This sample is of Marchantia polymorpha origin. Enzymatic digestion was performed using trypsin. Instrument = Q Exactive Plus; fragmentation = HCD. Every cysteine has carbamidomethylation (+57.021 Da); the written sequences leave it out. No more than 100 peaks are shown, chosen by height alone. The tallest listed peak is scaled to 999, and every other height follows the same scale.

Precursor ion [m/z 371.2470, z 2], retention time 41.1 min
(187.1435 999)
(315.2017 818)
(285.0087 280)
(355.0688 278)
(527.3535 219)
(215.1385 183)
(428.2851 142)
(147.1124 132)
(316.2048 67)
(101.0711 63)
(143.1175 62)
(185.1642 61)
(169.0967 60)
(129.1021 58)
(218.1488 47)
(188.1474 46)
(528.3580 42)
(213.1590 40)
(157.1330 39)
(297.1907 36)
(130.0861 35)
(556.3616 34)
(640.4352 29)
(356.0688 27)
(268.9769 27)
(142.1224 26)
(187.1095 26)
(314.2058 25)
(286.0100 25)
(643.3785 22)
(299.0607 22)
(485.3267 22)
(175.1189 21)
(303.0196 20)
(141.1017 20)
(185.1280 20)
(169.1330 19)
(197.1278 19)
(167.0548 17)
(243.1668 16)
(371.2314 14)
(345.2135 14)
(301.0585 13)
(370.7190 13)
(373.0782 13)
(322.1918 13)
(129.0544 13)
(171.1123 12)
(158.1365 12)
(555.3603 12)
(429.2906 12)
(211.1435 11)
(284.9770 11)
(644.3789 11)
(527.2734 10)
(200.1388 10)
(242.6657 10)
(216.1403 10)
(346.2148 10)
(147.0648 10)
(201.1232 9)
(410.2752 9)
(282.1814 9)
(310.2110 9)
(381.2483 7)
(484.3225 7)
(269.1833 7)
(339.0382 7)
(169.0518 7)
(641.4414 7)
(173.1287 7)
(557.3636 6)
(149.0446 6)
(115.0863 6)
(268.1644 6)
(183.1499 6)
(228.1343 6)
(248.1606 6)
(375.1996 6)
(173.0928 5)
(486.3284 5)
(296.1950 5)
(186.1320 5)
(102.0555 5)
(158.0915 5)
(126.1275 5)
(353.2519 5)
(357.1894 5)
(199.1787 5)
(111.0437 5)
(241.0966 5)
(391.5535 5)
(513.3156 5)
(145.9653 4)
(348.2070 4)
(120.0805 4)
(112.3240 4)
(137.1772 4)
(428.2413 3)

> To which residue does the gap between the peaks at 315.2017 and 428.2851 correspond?
Observed difference: 113.0834. Matching residue: leucine or isoleucine (L/I). Residue mass: 113.0841.

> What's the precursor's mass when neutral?
M = (m/z − 1.00728) × 2 = 740.479 Da.

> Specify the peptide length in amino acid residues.
Residues: 7.

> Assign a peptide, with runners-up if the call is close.
1) TLVIPAK - 99%

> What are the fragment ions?
129.1021 [y(1)-H2O]; 130.0861 [y(1)-NH3]; 141.1017 [int(PA-CO)]; 147.1124 [y(1)]; 169.0967 [int(PA)]; 183.1499 [int(IP-CO)]; 185.1642 [int(LV-CO)]; 187.1435 [a(2)]; 188.1474 [a(2) 13C]; 197.1278 [b(2)-H2O]; 200.1388 [y(2)-H2O]; 201.1232 [y(2)-NH3]; 211.1435 [int(IP)]; 213.1590 [int(LV)]; 215.1385 [b(2)]; 216.1403 [b(2) 13C]; 218.1488 [y(2)]; 282.1814 [int(IPA)]; 296.1950 [b(3)-H2O]; 297.1907 [y(3)-H2O]; 310.2110 [int(VIP)]; 314.2058 [b(3)]; 315.2017 [y(3)]; 316.2048 [y(3) 13C]; 381.2483 [int(VIPA)]; 410.2752 [y(4)-H2O]; 428.2851 [y(4)]; 429.2906 [y(4) 13C]; 527.3535 [y(5)]; 528.3580 [y(5) 13C]; 640.4352 [y(6)]; 641.4414 [y(6) 13C]